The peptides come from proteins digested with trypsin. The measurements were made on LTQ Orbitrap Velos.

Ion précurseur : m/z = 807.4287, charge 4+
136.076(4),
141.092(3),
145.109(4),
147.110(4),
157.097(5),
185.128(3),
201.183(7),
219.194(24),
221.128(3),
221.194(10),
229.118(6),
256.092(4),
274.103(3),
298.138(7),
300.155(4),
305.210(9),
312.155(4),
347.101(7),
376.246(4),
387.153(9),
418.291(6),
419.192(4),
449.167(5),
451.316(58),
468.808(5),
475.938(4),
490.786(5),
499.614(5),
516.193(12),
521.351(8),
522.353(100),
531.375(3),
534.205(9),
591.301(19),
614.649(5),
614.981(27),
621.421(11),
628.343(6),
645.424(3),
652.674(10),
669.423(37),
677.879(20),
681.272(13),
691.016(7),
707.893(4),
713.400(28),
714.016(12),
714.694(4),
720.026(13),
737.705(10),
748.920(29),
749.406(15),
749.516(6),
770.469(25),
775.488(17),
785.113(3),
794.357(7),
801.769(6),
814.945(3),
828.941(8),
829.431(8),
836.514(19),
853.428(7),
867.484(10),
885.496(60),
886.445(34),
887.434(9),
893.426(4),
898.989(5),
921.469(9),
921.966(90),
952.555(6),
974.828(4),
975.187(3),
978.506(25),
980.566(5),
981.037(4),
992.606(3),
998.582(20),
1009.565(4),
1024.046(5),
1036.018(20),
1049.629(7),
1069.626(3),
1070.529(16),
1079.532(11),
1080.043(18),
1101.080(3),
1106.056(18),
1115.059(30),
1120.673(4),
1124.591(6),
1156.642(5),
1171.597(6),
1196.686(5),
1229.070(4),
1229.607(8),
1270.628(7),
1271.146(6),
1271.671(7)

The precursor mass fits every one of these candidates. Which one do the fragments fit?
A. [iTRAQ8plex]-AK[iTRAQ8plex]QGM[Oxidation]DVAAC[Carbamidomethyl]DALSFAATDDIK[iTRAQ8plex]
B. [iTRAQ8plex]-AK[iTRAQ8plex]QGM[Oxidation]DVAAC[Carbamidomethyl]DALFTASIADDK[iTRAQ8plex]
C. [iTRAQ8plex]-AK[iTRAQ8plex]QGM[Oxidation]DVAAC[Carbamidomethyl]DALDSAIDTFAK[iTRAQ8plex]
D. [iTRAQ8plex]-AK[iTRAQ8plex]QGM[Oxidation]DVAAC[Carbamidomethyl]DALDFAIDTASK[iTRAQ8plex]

[iTRAQ8plex]-AK[iTRAQ8plex]QGM[Oxidation]DVAAC[Carbamidomethyl]DALDSAIDTFAK[iTRAQ8plex], choice C. Match counts for b and y ions: 12 for A, 13 for B, 23 for C and 15 for D.

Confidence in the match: 0.99
Marked peaks:
internal AL	185.128
internal LD	229.118
internal DSA-H2O	256.092
internal DSA	274.103
internal DAL	300.155
cleaved tag	305.210
internal AC[Carbamidomethyl]D	347.101
b1	376.246
y1	451.316
b3++	468.808
y6-H2O++	490.786
y2	522.353
b6++	628.343
y3	669.423
b7++	677.879
b8++	713.400
b9++	748.920
y4	770.469
b10++	828.941
y5-H2O	867.484
y5	885.496
b11++	886.445
b12++	921.966
b13++	978.506
y6-H2O	980.566
y6	998.582
b14++	1036.018
y7	1069.626
b15-H2O++	1070.529
b15++	1079.532
b15++ isotope	1080.043
b16-H2O++	1106.056
b16++	1115.059
y8	1156.642
b17++	1171.597
b19-H2O++	1270.628
y9	1271.671